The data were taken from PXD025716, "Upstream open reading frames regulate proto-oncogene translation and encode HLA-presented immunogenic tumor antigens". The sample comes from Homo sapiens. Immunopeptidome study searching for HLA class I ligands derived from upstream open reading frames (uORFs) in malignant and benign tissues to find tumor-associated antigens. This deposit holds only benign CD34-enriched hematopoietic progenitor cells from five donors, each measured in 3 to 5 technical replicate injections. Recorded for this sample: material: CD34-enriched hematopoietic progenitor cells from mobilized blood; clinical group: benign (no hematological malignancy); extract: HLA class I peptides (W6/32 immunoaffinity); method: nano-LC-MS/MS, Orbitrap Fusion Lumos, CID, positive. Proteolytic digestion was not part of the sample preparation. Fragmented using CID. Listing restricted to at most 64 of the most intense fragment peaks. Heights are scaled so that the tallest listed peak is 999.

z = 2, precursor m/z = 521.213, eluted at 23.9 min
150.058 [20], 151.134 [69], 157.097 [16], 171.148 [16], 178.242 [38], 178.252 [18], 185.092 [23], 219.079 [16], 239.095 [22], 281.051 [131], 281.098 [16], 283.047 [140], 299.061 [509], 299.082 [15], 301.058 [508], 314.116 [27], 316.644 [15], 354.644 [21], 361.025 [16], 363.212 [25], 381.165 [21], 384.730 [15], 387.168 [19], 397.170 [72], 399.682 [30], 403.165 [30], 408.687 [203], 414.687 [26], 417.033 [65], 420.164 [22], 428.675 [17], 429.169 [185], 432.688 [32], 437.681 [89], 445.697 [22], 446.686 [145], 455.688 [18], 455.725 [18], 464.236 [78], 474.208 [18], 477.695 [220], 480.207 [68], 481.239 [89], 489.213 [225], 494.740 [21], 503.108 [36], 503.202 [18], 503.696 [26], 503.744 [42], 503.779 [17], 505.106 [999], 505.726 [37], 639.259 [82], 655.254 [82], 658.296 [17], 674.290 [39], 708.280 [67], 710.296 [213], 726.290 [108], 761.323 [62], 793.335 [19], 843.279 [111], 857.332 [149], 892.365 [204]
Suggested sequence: SPM(ox)ADRSMM
Match probability: 99%
Modified residues: oxidation on M3
Matched intensity: 33%
Protein match: Protein SON (SON, P18583)
Species: Homo sapiens
Order not shown by the fragments: D5-R6
Assigned peaks: 150.058 [y1] | 157.097 [a2] | 185.092 [b2] | 281.098 [y2] | 314.116 [b3-H2O] | 381.165 [b7^2] | 397.170 [y7-CH4SO^2] | 403.165 [b4] | 420.164 [y7-H2O^2] | 429.169 [y7^2] | 437.681 [b8-H2O^2] | 445.697 [y8-CH4SO^2] | 446.686 [b8^2] | 477.695 [y8^2] | 489.213 [precursor-CH4SO^2] | 639.259 [y5] | 674.290 [b6] | 710.296 [y6] | 761.323 [b7] | 793.335 [y7-CH4SO] | 857.332 [y7] | 892.365 [b8]